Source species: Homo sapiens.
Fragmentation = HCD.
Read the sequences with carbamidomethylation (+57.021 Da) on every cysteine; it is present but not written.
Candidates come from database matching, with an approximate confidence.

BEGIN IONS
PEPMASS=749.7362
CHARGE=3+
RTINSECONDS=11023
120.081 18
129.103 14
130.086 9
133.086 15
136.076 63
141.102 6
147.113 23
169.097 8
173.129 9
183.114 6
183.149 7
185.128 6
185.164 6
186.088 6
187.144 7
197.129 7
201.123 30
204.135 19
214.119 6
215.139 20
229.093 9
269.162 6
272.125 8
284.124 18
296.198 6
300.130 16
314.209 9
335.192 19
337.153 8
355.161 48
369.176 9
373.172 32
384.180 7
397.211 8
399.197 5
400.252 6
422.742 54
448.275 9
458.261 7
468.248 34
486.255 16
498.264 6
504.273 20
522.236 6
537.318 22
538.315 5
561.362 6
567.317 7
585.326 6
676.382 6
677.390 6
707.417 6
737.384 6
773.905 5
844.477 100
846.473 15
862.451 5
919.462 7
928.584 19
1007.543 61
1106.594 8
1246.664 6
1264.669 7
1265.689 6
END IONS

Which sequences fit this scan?
GDVTIVVNNAGTVYPADLLSTK (prob. 99%)

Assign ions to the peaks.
{"147.113": "y1", "335.192": "y3", "448.275": "y4", "561.362": "y5", "676.382": "y6", "844.477": "y8", "422.742": "y8++", "1007.543": "y9", "504.273": "y9++", "1106.594": "y10", "1264.669": "y12", "272.125": "b3", "373.172": "b4", "486.255": "b5", "585.326": "b6", "129.103": "y1-H2O", "130.086": "y1-NH3", "1246.664": "y12-H2O", "355.161": "b4-H2O", "468.248": "b5-H2O", "567.317": "b6-H2O", "458.261": "a5", "141.102": "PA-CO internal", "169.097": "PA internal", "173.129": "VT-CO internal", "183.114": "VT-H2O internal", "186.088": "NA internal", "187.144": "TI-CO internal", "197.129": "TI-H2O internal", "201.123": "VT internal", "214.119": "VN internal", "215.139": "TI internal", "229.093": "NN internal", "284.124": "PAD internal", "296.198": "VTI-H2O internal", "300.130": "NNA internal", "314.209": "VTI internal", "397.211": "PADL internal", "399.197": "VNNA internal", "136.076": "immonium Y"}

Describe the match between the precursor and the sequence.
A theoretical m/z of 749.7338 puts the error at +3.3 ppm.

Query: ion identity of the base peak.
m/z 844.477: y8, the last 8 residues (PADLLSTK), charge 1+.

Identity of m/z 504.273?
It is y9++ at m/z 504.273: the last 9 residues (YPADLLSTK), charge 2+.

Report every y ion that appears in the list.
y1, y3, y4, y5, y6, y8, y9, y10 and y12.